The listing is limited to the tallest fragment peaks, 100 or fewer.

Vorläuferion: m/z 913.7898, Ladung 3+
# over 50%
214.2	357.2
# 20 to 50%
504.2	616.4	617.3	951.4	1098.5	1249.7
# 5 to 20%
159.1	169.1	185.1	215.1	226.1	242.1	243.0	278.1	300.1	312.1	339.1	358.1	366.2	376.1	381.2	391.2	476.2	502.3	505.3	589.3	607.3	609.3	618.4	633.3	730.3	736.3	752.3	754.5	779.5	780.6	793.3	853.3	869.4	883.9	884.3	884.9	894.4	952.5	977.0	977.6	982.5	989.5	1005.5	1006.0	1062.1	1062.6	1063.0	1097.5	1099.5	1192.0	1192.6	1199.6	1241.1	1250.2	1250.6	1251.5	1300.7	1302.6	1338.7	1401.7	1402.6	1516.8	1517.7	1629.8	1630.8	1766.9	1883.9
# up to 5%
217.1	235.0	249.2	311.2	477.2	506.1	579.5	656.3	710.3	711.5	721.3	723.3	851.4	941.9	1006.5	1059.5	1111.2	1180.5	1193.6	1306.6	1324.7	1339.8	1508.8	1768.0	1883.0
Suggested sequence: [Carbamidomethyl]-ALDFILGWHLDTTTFGDYPQIMK (confidence 80%)
Measured neutral mass: 2738.348 Da
Ions assigned:
mz,ion
159.1,imm. W
214.2,a2
242.1,b2
278.1,y2
339.1,b3-H2O
357.2,b3
358.1,b3 13C
391.2,y3
502.3,y4-NH3
504.2,b4
505.3,b4 13C
589.3,a5
616.4,y5
730.3,b6
779.5,y6
780.6,y6 13C
883.9,y15 2+
894.4,y7
951.4,y8
952.5,y8 13C
977.0,y16 2+
1005.5,y17 2+
1062.1,y18 2+
1098.5,y9
1099.5,y9 13C
1111.2,b19 2+
1192.6,y20 2+
1199.6,y10
1249.7,y21 2+
1300.7,y11
1338.7,b11
1339.8,b11 13C
1401.7,y12
1402.6,y12 13C
1516.8,y13
1517.7,y13 13C
1629.8,y14
1630.8,y14 13C
1766.9,y15
1768.0,y15 13C

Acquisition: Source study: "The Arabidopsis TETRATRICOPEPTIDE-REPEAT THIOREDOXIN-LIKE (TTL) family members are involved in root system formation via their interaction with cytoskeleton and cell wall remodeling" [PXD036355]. The sample analysed here came from Arabidopsis thaliana. The proteins were cleaved with trypsin. The mass spectrometer was Orbitrap Fusion. Low-resolution MS/MS; allow 0.5 m/z on fragment masses.